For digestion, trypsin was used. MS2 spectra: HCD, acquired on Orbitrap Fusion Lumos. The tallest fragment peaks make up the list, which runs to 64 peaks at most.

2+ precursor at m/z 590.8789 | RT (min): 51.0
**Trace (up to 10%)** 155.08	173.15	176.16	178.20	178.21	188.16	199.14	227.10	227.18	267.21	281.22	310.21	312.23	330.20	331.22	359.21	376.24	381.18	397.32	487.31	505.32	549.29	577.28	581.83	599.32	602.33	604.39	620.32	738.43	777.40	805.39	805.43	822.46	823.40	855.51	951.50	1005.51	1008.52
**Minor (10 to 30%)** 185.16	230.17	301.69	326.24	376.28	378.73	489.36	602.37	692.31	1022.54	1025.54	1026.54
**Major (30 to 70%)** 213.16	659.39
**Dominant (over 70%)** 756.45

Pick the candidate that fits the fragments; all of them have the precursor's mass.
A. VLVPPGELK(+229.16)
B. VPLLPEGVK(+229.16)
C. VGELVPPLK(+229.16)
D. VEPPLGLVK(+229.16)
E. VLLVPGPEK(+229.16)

VLLVPGPEK(+229.16), labeled E.

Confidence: very strong
Annotated peaks:
155.08 int PG
185.16 a2
213.16 b2
227.10 int PE
227.18 int LL
230.17 tag ion
310.21 int LVP
326.24 b3
330.20 y4 2+
376.28 y1
378.73 y5 2+
381.18 int PGPE
487.31 y2-H2O
505.32 y2
602.37 y3
659.39 y4
738.43 y5-H2O
756.45 y5
855.51 y6